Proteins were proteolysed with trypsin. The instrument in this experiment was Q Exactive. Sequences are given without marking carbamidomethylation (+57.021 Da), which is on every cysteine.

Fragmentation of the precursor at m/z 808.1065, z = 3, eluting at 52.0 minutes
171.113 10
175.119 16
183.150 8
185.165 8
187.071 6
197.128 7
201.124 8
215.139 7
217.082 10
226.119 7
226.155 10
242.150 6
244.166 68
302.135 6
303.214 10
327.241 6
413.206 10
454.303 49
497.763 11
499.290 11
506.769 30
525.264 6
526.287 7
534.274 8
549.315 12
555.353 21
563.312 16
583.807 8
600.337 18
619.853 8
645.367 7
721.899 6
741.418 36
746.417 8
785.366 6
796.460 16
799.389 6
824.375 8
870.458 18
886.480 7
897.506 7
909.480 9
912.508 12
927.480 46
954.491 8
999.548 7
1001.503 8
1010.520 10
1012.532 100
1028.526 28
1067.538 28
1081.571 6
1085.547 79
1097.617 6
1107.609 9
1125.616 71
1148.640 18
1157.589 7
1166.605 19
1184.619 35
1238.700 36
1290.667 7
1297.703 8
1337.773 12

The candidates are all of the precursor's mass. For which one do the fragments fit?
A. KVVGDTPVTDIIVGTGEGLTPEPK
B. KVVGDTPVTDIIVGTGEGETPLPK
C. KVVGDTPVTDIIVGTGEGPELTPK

The peptide is KVVGDTPVTDIIVGTGEGETPLPK (B). Ion matches (b and y): 20 for A, 22 for B and 20 for C.

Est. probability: 0.99
Marked peaks:
187.071: int GE
197.128: int PV
201.124: int VT
217.082: int DT
226.155: y(2)-H2O+
244.166: y(2)+
327.241: b(3)+
413.206: int DTPV
454.303: y(4)+
497.763: b(10)-H2O++
499.290: b(5)+
506.769: b(10)++
526.287: int PVTDI
534.274: y(11)-H2O++
555.353: y(5)+
563.312: b(11)++
583.807: y(12)-H2O++
600.337: b(6)+
619.853: b(12)++
741.418: y(7)+
796.460: b(8)+
870.458: y(8)+
897.506: b(9)+
927.480: y(9)+
1010.520: y(10)-H2O+
1012.532: b(10)+
1028.526: y(10)+
1067.538: y(11)-H2O+
1081.571: b(22)-NH3++
1085.547: y(11)+
1097.617: a(11)+
1107.609: b(11)-H2O+
1125.616: b(11)+
1166.605: y(12)-H2O+
1184.619: y(12)+
1238.700: b(12)+
1297.703: y(13)+
1337.773: b(13)+